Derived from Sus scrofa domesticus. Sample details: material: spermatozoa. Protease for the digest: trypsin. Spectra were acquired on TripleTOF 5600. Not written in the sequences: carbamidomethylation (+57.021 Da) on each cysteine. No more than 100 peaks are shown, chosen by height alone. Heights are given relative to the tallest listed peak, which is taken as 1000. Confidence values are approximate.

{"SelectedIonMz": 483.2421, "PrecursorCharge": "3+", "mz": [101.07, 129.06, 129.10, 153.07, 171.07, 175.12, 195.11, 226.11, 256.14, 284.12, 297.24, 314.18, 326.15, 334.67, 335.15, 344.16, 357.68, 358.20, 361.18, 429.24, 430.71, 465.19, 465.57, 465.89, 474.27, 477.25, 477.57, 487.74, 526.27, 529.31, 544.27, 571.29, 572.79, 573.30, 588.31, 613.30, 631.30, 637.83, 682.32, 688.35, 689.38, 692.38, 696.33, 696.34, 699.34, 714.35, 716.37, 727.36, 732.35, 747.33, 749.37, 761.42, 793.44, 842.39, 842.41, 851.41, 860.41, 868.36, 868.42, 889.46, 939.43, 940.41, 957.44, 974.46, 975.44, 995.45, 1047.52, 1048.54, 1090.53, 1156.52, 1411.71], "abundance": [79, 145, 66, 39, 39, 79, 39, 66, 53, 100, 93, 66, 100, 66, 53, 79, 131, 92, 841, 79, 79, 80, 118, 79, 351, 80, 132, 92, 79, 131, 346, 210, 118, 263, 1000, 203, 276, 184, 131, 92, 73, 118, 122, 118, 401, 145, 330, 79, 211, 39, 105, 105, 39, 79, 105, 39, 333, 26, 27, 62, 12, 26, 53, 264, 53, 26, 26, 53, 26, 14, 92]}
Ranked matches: {"KTQADSTQNLGER": "firm, 99%"}
Molecular formula: C57H98N20O24 | Calculated mass: 1446.7063 Da | Precursor error: -1.3 ppm | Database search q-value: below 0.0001 | Precursor neutral mass: 1446.704 Da
Assigned peaks:
y5: 588.31
y3: 361.18
y6-NH3: 699.34
y4: 474.27
b5: 544.27
b8: 860.41
y6: 716.37
b6: 631.30
b9: 974.46
b7: 732.35
y5-NH3: 571.29
b6-H2O: 613.30
b7-H2O: 714.35
precursor-NH3^3: 477.57
b7-H2O^2: 357.68
b11^2: 572.79
b3: 358.20
precursor-H2O^3: 477.25
immonium Q: 101.07
y1: 175.12
y3-NH3: 344.16
b4: 429.24
b8^2: 430.71
b5-H2O: 526.27
b8-H2O: 842.39
b9-NH3: 957.44
y10: 1090.53